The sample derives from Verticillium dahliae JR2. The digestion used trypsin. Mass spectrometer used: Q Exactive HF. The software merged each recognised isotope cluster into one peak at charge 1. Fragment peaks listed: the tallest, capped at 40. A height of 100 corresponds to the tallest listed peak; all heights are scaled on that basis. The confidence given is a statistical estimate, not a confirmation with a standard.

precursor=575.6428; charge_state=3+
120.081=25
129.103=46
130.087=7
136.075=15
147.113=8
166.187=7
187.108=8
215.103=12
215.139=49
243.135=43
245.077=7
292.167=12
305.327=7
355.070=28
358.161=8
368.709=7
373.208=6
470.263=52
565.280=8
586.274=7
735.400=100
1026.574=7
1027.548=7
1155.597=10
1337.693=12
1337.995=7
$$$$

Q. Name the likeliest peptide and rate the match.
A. LEDVLEYKPPAPPEK
P(correct): 99%

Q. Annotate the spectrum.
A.
y1 +K	147.11
y3 +PE	373.21
y3(2+)	187.11
y4 +P	470.26
y7 +PPA	735.40
y9 +YK	1026.57
y10 +E	1155.60
b2 +LE	243.14
b3 +D	358.16
y1-H2O	129.10
y1-NH3	130.09
a2	215.14
int(DV)	215.10
int(ED)	245.08
int(YK)	292.17
Imm-Y	136.08

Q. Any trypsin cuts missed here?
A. None present.

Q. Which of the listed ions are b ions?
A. b2 and b3.